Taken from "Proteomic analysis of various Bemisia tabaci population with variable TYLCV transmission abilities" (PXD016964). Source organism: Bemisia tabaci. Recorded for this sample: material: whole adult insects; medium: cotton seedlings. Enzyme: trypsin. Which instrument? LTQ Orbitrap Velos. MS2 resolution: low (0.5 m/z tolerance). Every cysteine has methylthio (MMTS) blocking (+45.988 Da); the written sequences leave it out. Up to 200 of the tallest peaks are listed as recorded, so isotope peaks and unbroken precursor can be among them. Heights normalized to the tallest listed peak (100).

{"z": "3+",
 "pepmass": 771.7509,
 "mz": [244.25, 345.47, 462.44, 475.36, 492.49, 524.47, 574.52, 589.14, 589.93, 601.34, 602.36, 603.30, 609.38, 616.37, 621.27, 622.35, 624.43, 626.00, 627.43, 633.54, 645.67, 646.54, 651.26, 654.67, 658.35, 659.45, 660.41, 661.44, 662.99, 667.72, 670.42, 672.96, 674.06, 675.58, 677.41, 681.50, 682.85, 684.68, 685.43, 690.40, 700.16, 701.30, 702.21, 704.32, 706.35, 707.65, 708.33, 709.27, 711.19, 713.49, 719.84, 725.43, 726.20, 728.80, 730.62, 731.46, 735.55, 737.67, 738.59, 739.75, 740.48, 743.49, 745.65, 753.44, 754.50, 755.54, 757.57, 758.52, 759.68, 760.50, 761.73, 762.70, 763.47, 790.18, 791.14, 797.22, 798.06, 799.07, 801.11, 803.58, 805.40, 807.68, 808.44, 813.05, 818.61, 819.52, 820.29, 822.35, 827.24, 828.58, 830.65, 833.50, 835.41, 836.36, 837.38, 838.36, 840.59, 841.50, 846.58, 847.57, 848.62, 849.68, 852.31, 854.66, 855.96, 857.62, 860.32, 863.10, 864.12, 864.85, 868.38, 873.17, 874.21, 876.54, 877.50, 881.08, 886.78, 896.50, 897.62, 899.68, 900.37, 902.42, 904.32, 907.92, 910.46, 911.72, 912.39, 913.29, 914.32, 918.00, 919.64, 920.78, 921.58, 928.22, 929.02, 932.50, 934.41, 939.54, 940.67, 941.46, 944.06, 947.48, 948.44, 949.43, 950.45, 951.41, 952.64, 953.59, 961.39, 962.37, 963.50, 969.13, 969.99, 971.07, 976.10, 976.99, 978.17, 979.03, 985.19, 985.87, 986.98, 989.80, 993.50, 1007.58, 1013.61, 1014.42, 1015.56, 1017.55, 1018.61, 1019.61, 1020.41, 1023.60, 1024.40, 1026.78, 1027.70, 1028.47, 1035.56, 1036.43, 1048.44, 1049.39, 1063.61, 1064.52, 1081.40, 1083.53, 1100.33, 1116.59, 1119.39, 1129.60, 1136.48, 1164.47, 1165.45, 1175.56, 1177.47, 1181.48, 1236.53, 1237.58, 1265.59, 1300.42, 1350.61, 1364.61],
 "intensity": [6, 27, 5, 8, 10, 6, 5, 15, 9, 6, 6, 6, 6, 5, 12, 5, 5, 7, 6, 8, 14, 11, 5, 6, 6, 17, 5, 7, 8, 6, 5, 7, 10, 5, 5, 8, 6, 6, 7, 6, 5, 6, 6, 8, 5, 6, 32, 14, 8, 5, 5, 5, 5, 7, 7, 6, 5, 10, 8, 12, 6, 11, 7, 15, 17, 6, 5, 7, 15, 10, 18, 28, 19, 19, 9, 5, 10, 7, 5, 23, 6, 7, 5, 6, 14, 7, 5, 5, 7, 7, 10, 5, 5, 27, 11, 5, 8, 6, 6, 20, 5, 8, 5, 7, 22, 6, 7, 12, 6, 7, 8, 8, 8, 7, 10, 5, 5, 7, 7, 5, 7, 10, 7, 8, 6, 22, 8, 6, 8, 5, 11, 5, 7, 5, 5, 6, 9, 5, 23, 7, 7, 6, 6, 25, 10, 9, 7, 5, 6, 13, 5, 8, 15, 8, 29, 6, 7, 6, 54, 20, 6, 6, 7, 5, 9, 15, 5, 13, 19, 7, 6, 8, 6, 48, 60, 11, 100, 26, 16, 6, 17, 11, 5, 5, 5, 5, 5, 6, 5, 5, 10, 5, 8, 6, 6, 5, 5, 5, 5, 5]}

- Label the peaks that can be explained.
  601.34 b5 | 621.27 y5 | 622.35 y5 iso1 | 708.33 y6 | 709.27 y6 iso1 | 803.58 b14++ | 836.36 y7 | 837.38 y7 iso1 | 902.42 b16-H2O++ | 911.72 b16++ | 949.43 y8 | 950.45 y8 iso1 | 976.10 b17-H2O++ | 985.19 b17++ | 1023.60 b9 | 1026.78 b18-H2O++ | 1027.70 y18-H2O++ | 1035.56 b18++ | 1048.44 y9 | 1049.39 y9 iso1 | 1177.47 y10 | 1265.59 b11 | 1364.61 b12

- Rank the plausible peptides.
  - LKPYVSYATIEVIQSEFTPK (prob. 99%)

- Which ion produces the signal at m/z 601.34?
  At m/z 601.34 the ion is b5, which denotes the first 5 residues (LKPYV), charge 1+.

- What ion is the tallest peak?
  At m/z 1035.56 the ion is b18++, which denotes the first 18 residues (LKPYVSYATIEVIQSEFT), charge 2+.

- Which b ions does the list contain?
  b5, b9, b11, b12, b14, b16, b17 and b18.